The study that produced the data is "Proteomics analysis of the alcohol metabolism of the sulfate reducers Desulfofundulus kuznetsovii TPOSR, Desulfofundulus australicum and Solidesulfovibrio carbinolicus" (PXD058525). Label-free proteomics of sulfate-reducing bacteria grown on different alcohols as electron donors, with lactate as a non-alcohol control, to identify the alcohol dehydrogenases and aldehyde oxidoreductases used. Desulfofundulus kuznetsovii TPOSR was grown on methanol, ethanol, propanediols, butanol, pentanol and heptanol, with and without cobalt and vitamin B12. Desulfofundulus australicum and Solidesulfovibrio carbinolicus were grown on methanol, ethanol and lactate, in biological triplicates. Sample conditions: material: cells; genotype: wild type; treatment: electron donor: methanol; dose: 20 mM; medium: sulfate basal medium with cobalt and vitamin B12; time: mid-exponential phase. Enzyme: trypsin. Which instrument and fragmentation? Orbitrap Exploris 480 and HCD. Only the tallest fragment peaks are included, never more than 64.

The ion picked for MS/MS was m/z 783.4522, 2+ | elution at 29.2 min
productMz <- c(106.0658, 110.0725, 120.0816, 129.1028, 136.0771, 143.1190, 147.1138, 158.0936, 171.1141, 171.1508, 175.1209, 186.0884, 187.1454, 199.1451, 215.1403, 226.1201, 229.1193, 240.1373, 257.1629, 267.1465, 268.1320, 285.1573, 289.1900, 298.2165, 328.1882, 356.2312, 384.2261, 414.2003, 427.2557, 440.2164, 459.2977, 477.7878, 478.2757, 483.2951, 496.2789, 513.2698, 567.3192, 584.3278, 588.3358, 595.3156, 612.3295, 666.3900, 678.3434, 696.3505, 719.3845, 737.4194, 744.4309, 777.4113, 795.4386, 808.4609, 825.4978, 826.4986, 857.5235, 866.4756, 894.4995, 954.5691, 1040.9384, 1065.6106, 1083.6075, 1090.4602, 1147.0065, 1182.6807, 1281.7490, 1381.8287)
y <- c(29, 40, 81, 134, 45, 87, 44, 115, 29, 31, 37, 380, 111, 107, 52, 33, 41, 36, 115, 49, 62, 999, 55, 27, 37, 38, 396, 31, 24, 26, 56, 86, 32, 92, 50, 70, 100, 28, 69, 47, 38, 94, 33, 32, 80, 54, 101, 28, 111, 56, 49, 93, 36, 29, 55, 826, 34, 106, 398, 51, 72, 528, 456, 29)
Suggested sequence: NAVVVEPLGVEAVAAK
Estimated probability: 99%
Error: +4.7 ppm
Backbone bonds with an ion: 10 of 15
Neutral mass: 1564.890 Da
Explained peaks: 129.1028: y1-H2O, 143.1190: internal AV-CO, 147.1138: y1, 158.0936: a2, 171.1141: internal AV, 171.1508: internal VV-CO, 186.0884: b2, 199.1451: internal VV, 229.1193: internal VE, 257.1629: a3, 267.1465: b3-H2O, 268.1320: b3-NH3, 285.1573: b3, 289.1900: y3, 298.2165: internal VVV, 328.1882: internal VVE, 356.2312: a4, 384.2261: b4, 427.2557: internal VVVE, 459.2977: y5, 477.7878: y10++, 483.2951: b5, 496.2789: internal PLGVE, 567.3192: internal PLGVEA, 588.3358: y6, 595.3156: b6-NH3, 744.4309: y8, 954.5691: y10, 1083.6075: y11, 1182.6807: y12, 1281.7490: y13